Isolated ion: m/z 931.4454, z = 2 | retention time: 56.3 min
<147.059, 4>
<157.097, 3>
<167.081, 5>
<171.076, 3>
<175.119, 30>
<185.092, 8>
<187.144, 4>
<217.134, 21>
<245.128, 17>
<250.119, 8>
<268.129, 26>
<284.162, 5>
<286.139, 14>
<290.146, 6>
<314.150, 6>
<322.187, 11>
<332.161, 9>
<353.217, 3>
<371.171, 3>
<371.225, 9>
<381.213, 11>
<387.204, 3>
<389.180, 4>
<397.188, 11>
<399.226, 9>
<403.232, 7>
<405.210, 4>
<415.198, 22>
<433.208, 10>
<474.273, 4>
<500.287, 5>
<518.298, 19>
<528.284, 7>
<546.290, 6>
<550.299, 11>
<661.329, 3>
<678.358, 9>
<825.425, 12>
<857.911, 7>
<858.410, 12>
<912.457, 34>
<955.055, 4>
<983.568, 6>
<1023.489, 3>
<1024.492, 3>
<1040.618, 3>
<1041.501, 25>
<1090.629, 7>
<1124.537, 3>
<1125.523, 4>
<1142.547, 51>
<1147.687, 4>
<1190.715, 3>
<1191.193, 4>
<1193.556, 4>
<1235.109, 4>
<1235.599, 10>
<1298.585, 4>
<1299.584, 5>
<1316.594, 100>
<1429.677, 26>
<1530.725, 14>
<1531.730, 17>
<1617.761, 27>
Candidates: {"FPSTIC[+71.0371]TESFQFLDR": "fairly confident, 90%"}
Molecular formula: C84H124N20O26S; Intensity explained: 82%; Bonds covered: 14 of 14; Neutral mass: 1860.876 Da; Order not fixed by the main ion series: none
Peak assignments: y10 = 1316.594, y9 = 1142.547, y7 = 912.457, y1 = 175.119, y13 = 1617.761, int(PST-H2O) = 268.129, y11 = 1429.677, y8 = 1041.501, b4-H2O = 415.198, a2 = 217.134, a5 = 518.298, y12 13C = 1531.730, b2 = 245.128, y12 = 1530.725, int(PST) = 286.139, y14^2 13C = 858.410, y6 = 825.425, y4 = 550.299, b4 = 433.208, int(PSTI) = 399.226, b3 = 332.161, y5 = 678.358, int(PS) = 185.092, b5-H2O = 528.284, y14^2 = 857.911, y3 = 403.232, b3-H2O = 314.150, y2 = 290.146, b5 = 546.290, y10-H2O 13C = 1299.584, int(PS-H2O) = 167.081, a4 = 405.210, y10-H2O = 1298.585, y9-NH3 = 1125.523, y8-H2O 13C = 1024.492, y8-H2O = 1023.489, y9-H2O = 1124.537, int(PS-CO) = 157.097, y5-NH3 = 661.329

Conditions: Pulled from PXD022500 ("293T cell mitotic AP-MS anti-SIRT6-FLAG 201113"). Sample: Homo sapiens. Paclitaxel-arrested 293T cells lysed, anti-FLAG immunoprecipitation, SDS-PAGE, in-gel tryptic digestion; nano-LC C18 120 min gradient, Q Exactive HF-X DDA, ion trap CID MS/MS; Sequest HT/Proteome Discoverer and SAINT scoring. Sample conditions: strain: HEK293T; material: cells; treatment: paclitaxel (mitotic arrest); time: mitosis; medium: DMEM with 10% fetal bovine serum; extract: anti-FLAG immunoprecipitation, in-gel digest. Cleavage enzyme: trypsin. Fragmentation type: HCD.